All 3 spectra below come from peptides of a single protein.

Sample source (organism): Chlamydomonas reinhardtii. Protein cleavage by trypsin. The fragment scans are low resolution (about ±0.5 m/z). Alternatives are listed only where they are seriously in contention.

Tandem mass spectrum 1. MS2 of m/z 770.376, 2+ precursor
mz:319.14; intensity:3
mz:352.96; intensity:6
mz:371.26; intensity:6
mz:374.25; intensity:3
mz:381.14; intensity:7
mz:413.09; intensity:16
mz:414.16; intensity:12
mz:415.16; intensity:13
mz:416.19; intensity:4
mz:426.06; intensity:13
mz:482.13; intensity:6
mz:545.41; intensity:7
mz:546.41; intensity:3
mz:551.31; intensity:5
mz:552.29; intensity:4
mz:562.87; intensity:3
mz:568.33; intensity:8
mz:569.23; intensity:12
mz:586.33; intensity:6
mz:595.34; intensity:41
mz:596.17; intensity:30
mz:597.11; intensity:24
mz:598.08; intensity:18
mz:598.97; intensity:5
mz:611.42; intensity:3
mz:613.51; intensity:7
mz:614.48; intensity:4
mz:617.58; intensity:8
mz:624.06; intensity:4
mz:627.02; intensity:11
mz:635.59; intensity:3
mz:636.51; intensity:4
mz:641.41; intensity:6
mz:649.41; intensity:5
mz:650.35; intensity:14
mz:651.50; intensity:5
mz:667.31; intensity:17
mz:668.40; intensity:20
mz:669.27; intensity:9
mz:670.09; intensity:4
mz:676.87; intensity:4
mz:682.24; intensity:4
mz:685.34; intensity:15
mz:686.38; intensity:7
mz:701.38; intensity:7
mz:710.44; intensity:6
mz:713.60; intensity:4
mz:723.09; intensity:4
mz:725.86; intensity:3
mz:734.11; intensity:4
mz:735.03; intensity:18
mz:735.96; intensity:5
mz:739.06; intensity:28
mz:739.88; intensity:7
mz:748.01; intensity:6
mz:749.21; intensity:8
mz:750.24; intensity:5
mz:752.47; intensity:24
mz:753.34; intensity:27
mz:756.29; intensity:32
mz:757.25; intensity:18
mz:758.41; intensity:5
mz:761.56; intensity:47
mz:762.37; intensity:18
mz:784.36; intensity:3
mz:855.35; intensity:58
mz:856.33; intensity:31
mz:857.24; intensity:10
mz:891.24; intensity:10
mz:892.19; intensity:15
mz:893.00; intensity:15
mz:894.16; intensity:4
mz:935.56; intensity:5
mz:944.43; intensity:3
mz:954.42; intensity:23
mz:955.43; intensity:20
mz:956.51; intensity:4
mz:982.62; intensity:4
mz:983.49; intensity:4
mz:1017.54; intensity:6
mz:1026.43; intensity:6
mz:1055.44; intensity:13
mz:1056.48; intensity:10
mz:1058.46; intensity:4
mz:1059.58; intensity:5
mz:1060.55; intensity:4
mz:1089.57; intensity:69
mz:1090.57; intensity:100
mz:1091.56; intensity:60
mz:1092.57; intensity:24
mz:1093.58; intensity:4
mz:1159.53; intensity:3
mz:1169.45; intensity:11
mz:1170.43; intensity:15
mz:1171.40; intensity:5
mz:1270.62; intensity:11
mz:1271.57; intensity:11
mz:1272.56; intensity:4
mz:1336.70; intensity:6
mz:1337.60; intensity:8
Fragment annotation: y(3) (319.14) | y(4) (482.13) | y(6) (756.29) | y(7) (855.35) | y(8) (954.42) | y(9) (1055.44) | y(10) (1169.45) | y(11) (1270.62) | b(4) (371.26) | b(6) (586.33) | b(7) (685.34) | b(8) (784.36) | b(9) (944.43) | b(10) (1058.46) | b(12) (1336.70) | b(6)-H2O (568.33) | b(6)-NH3 (569.23) | b(7)-H2O (667.31) | b(7)-NH3 (668.40) | p-H2O(2+) (761.56) | b(7)-NH3 13C (669.27) | b(7) 13C (686.38) | y(6) 13C (757.25) | y(7) 13C (856.33) | y(9) 13C (1056.48)
Suggested sequence: LGVTNTVVC(cam)NYDGK
Certainty: 99%
Could also be: nothing close

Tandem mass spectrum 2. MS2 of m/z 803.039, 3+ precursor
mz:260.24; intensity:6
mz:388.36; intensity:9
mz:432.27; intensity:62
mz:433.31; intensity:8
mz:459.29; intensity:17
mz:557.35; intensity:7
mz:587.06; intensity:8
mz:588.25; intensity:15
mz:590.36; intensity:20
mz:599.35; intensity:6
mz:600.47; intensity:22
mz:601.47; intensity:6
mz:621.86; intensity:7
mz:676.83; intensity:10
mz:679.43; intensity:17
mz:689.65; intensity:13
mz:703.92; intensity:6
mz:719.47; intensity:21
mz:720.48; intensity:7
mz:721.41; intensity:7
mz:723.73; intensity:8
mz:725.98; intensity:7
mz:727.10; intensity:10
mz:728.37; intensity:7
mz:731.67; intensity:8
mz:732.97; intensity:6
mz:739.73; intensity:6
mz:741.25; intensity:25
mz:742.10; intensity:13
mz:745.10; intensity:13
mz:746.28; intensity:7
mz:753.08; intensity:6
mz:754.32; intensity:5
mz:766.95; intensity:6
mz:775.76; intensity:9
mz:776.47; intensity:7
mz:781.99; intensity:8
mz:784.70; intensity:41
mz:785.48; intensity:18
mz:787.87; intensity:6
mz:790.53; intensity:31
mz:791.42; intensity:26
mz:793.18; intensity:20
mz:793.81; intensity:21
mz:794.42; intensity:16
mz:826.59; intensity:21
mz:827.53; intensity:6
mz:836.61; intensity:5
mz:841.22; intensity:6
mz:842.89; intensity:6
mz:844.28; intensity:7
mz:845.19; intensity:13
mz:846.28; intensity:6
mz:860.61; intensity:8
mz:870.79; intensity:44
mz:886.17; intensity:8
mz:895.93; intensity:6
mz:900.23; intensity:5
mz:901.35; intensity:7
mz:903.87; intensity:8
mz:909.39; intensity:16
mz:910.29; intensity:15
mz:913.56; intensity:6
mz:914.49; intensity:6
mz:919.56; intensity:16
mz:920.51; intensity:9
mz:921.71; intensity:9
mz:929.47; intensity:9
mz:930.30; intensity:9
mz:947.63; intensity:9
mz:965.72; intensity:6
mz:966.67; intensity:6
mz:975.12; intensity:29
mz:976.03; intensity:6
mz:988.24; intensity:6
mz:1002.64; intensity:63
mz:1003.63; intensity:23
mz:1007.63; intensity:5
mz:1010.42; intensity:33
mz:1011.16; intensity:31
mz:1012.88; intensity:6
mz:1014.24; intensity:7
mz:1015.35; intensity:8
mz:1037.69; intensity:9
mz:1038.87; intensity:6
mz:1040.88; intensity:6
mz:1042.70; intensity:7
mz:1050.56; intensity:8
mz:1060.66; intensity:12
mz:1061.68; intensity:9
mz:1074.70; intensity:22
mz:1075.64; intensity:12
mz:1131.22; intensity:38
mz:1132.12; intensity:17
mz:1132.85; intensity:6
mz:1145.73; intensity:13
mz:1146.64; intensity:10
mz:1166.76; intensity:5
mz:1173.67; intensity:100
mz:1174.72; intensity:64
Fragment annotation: y(2) (260.24) | y(3) (388.36) | y(4) (459.29) | y(5) (590.36) | y(6) (719.47) | y(7) (790.53) | y(8) (919.56) | y(9) (1050.56) | b(5) (599.35) | b(8) (913.56) | b(9) (1042.70) | b(10)(2+) (557.35) | b(11)(2+) (621.86) | b(12)(2+) (679.43) | b(13)(2+) (745.10) | b(15)(2+) (845.19) | b(16)(2+) (909.39) | b(17)(2+) (975.12) | b(18)(2+) (1010.42) | b(19)(2+) (1074.70) | b(20)(2+) (1131.22) | y(6) 13C (720.48) | y(8) 13C (920.51)
Suggested sequence: KVEELDQAEAEDMEAEMAQLK
Certainty: 99%
Could also be: nothing close

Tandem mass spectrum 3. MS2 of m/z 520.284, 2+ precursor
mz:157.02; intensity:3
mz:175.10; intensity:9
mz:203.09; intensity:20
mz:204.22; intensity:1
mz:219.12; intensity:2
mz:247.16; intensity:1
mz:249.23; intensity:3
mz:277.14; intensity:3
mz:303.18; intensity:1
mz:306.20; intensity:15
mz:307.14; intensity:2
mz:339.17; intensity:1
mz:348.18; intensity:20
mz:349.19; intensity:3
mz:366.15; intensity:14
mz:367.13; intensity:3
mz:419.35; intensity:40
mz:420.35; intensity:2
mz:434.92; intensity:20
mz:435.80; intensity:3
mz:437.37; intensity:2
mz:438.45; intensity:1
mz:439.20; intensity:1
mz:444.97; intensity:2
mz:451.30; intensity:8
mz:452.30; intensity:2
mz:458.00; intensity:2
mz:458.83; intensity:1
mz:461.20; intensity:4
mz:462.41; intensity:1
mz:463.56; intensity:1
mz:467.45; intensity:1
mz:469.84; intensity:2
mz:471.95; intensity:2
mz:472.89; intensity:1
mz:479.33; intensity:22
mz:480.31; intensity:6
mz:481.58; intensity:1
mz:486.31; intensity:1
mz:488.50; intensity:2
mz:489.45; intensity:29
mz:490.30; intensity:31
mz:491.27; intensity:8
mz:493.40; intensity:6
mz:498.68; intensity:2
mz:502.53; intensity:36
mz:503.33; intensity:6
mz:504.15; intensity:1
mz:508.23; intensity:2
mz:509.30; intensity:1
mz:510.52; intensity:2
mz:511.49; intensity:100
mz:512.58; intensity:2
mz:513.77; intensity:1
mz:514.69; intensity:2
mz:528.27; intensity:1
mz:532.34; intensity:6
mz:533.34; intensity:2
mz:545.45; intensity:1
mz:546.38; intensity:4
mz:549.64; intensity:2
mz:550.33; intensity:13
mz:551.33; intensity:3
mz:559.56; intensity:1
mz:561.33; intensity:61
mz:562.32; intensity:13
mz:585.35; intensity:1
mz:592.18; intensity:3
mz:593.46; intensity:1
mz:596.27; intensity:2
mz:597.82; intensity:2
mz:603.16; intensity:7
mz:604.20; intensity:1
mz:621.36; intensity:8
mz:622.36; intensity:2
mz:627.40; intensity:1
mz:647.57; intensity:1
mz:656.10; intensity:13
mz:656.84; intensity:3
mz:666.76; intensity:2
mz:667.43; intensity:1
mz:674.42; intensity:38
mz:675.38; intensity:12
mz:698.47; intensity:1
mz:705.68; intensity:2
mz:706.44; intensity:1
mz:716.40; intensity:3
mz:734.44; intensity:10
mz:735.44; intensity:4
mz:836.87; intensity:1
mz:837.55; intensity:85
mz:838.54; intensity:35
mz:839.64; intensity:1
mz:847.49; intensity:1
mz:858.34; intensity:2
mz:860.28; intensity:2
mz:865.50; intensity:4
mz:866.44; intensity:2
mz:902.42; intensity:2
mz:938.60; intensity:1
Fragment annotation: y(2) (306.20) | y(3) (419.35) | y(4) (490.30) | y(5) (561.33) | y(6) (674.42) | y(7) (837.55) | y(8)(2+) (469.84) | b(2) (203.09) | b(3) (366.15) | b(4) (479.33) | b(5) (550.33) | b(6) (621.36) | b(7) (734.44) | b(8) (865.50) | b(3)-H2O (348.18) | b(4)-H2O (461.20) | b(5)-H2O (532.34) | b(7)-H2O (716.40) | a(4) (451.30) | y(1) or a(2) (175.10) | p-H2O(2+) (511.49) | b(3) 13C (367.13) | y(3) 13C (420.35) | b(4) 13C (480.31) | y(4) 13C (491.27) | b(5)-H2O 13C (533.34) | b(5) 13C (551.33) | y(5) 13C (562.32) | b(6) 13C (622.36) | y(6) 13C (675.38) | b(7) 13C (735.44) | y(7) 13C (838.54) | b(8) 13C (866.44)
Suggested sequence: TTYIAALMR
Certainty: 99%
Could also be: nothing close

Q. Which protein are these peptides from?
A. SAM-dependent MTase RsmB/NOP-type domain-containing protein (CHLRE_06g273413v5, A0A2K3DNJ8).

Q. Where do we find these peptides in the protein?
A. TTYIAALMR (429-437), LGVTNTVVCNYDGK (462-475), KVEELDQAEAEDMEAEMAQLK (689-709).

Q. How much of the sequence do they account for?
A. Residues covered: 44; residues in the protein: 900; coverage: 5%.